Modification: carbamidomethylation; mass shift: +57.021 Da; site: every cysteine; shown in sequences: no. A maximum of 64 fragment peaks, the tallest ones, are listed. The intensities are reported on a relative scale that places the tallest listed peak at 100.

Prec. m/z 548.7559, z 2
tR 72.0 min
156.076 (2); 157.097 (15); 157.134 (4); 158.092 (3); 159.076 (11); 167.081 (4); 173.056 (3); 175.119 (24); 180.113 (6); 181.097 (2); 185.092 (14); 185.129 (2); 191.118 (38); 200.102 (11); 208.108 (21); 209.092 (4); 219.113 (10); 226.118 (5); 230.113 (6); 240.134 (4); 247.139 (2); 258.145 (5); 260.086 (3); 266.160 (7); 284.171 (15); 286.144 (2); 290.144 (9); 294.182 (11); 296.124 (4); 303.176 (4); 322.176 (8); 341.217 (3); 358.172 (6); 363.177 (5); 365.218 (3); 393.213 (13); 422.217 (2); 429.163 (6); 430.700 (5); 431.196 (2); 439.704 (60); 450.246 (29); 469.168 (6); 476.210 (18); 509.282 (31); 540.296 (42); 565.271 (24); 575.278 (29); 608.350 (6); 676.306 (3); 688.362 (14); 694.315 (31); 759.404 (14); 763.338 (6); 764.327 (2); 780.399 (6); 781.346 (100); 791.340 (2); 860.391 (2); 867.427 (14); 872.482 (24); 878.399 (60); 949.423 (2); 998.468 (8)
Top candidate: FAPSEDFQR [high, 99%]
Modified residues: none | Calculated mass: 1095.4985 Da | Precursor error: -1.2 ppm | Explained intensity: 52% | Protein match: Haem-oxygenase-associated N-terminal helices domain-containing protein (PA3519, Q9HY90) | Residues: 305-313 | Organism: Pseudomonas aeruginosa | Observed mass: 1095.497 Da
Peak labels:
m/z 175.119: y1
m/z 303.176: y2
m/z 450.246: y3
m/z 565.271: y4
m/z 694.315: y5
m/z 781.346: y6
m/z 878.399: y7
m/z 439.704: y7++
m/z 219.113: b2
m/z 158.092: y1-NH3
m/z 676.306: y5-H2O
m/z 763.338: y6-H2O
m/z 764.327: y6-NH3
m/z 860.391: y7-H2O
m/z 430.700: y7-H2O++
m/z 191.118: a2
m/z 157.097: int PS-CO
m/z 167.081: int PS-H2O
m/z 185.092: int PS
m/z 429.163: int PSED
Further peaks fit a co-eluting peptide: DGISAAQMSGDVPQHK, 3+, precursor 547.59. Ions: b2 173.056, y2 284.171, y4 509.282, y5 608.350, y7 780.399, y8 867.427, y9 998.468

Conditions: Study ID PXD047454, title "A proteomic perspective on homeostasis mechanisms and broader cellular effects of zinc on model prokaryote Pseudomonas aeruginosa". Species sampled: Pseudomonas aeruginosa PAO1. Sample conditions: material: cells; medium: M9 minimal medium; time: 16 h (mid-log phase). The protein sample was treated with trypsin for digestion. Analysis was carried out on Q Exactive.